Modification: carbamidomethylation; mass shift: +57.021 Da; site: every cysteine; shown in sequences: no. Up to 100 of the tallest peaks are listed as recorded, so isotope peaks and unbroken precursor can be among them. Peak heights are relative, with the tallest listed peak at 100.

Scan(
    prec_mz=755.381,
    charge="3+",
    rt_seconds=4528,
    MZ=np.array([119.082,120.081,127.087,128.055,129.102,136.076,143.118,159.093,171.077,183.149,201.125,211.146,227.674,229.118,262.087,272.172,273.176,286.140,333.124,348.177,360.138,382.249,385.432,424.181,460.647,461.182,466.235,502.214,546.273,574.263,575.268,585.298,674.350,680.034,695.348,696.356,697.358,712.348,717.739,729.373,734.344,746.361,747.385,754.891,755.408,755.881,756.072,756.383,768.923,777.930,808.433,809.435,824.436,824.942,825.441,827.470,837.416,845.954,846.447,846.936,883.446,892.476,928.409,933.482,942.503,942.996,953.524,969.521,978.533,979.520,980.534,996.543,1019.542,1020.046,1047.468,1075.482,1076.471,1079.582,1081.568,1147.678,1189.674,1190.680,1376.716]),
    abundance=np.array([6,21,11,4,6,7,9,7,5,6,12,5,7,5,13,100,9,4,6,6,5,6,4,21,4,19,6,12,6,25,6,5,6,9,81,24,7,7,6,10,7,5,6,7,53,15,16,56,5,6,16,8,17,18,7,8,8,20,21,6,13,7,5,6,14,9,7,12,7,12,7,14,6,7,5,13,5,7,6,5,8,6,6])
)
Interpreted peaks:
ion	m/z
y2 +PR	272.172
y6	695.348
y6^2+	348.177
y7 +I	808.433
y8 +K[Carbamyl]	979.520
y10 +PI	1189.674
y14^2+	845.954
b2 +TC	262.087
b3 +A	333.124
b4 +Q	461.182
b5 +L	574.263
b8 +PPC	928.409
b9 +F	1075.482
y14-NH3^2+	837.416
a5	546.273
internal LP-CO	183.149
internal LP	211.146
internal PPND	424.181
internal PPCF	502.214
internal PPCFPI	712.348
imm. F	120.081
y2 M+1	273.176
b5 M+1	575.268
y6 M+1	696.356
y6 M+2	697.358
y7 M+1	809.435
y10 M+1	1190.680
First choice: TCAQLPPCFPIK[Carbamyl]IPPNDPR (prob. 90%)
Modified residues: carbamylation on K12; Formula: C100H158N28O28S2; Calculated monoisotopic mass: 2263.1242 Da; Explained intensity: 47%; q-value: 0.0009; From protein: Eosinophil peroxidase (EPX, P11678); Residues: 256-274; Measured neutral mass: 2263.121 Da

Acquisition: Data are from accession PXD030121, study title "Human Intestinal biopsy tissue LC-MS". Sample organism: Homo sapiens. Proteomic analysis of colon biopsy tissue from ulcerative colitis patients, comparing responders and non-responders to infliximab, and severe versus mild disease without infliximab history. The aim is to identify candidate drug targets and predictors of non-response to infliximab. Conditions of this sample: material: colon biopsy tissue; clinical group: severe ulcerative colitis; treatment: none (no infliximab history). Protease for the digest: trypsin. Note that the data were acquired on Orbitrap Exploris 480 with HCD fragmentation.